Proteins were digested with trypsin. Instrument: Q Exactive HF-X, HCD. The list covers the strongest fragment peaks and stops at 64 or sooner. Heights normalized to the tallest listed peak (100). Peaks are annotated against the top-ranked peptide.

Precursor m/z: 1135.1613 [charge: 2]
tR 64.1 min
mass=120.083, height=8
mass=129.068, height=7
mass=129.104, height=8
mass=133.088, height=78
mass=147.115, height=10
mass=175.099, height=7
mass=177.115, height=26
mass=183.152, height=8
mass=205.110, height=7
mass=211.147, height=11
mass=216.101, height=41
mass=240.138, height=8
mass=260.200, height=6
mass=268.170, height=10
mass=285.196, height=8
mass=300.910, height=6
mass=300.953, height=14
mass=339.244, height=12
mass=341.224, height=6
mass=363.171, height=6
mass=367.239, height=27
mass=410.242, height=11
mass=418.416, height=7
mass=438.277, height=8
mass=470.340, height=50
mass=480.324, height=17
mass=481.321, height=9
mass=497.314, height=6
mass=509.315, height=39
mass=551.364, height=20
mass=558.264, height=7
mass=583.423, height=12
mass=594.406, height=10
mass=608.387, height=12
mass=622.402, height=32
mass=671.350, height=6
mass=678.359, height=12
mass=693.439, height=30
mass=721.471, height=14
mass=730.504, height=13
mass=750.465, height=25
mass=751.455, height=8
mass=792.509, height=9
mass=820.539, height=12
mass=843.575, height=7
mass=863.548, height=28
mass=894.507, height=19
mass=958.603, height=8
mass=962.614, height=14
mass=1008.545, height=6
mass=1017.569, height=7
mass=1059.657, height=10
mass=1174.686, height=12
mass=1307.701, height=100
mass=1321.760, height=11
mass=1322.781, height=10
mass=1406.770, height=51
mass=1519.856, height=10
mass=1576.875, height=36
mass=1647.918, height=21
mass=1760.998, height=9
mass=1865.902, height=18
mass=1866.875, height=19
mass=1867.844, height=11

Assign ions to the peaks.
y1 +K 147.115, y8 894.507, y9 +N 1008.545, y12 +PTT 1307.701, y13 +V 1406.770, y14 +I 1519.856, y15 +G 1576.875, y16 +A 1647.918, y17 +L 1760.998, b3 +AAP 240.138, b5 +LG 410.242, b6 +V 509.315, b7 +L 622.402, b8 +A 693.439, b9 +G 750.465, b10 +I 863.548, b11 +V 962.614, b12 +P 1059.657, y1-H2O 129.104, a6 481.321, a7 594.406, int AG 129.068, int PL-CO 183.152, int PL 211.147, int TN 216.101, int PLG 268.170, int GVLA 341.224, int PLGV 367.239, int PLGVL 480.324, int PLGVLA 551.364, imm(F) 120.083

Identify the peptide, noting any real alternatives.
AAPLGVLAGIVPTTNPTSTTIFK
Estimated probability: 0.99